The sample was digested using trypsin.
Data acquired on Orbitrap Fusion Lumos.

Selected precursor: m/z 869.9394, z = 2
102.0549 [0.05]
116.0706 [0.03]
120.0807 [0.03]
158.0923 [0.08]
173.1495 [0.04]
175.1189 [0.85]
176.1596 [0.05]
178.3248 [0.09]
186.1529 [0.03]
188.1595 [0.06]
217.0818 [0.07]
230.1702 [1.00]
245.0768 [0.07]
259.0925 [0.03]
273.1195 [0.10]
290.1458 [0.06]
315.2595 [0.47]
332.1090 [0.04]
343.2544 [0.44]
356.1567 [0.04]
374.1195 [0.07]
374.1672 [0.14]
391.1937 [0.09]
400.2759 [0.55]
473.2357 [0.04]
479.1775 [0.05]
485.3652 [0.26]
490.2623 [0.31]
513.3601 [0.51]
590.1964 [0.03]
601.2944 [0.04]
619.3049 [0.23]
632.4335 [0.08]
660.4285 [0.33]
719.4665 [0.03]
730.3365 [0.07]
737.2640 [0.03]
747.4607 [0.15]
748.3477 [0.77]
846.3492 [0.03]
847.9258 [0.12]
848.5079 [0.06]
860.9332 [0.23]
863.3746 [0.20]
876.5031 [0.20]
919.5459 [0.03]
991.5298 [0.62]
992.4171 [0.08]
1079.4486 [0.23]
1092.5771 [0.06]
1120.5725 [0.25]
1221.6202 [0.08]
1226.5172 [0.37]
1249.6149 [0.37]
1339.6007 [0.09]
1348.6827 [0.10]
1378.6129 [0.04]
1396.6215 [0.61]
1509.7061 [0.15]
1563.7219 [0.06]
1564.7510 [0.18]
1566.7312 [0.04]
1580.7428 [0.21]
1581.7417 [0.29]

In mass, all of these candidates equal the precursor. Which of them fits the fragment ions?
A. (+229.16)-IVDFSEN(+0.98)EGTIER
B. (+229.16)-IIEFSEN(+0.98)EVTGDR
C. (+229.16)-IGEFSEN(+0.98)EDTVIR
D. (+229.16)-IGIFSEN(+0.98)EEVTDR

The answer is (+229.16)-IGIFSEN(+0.98)EEVTDR, option D. b and y ions that find a matching peak: 4 for A, 5 for B, 6 for C and 23 for D.

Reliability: 0.99
Explained peaks: 102.05 -> imm(E), 120.08 -> imm(F), 158.09 -> y1-NH3, 175.12 -> y1, 217.08 -> internal-SE, 230.17 -> cleaved tag, 245.08 -> internal-EN(+0.98), 259.09 -> internal-EE, 273.12 -> y2-NH3, 290.15 -> y2, 315.26 -> a1, 332.11 -> internal-SEN(+0.98), 343.25 -> b1, 374.12 -> internal-EN(+0.98)E, 374.17 -> y3-NH3, 391.19 -> y3, 400.28 -> b2, 473.24 -> y4-NH3, 479.18 -> internal-FSEN(+0.98), 485.37 -> a3, 490.26 -> y4, 513.36 -> b3, 601.29 -> y5-H2O, 619.30 -> y5, 632.43 -> a4, 660.43 -> b4, 719.47 -> a5, 730.34 -> y6-H2O, 747.46 -> b5, 748.35 -> y6, 846.35 -> y7-NH3, 848.51 -> a6, 860.93 -> prec-H2O++, 863.37 -> y7, 876.50 -> b6, 991.53 -> b7, 992.42 -> y8, 1079.45 -> y9, 1092.58 -> a8, 1120.57 -> b8, 1221.62 -> a9, 1226.52 -> y10, 1249.61 -> b9, 1339.60 -> y11, 1348.68 -> b10, 1378.61 -> y12-H2O, 1396.62 -> y12, 1564.75 -> b12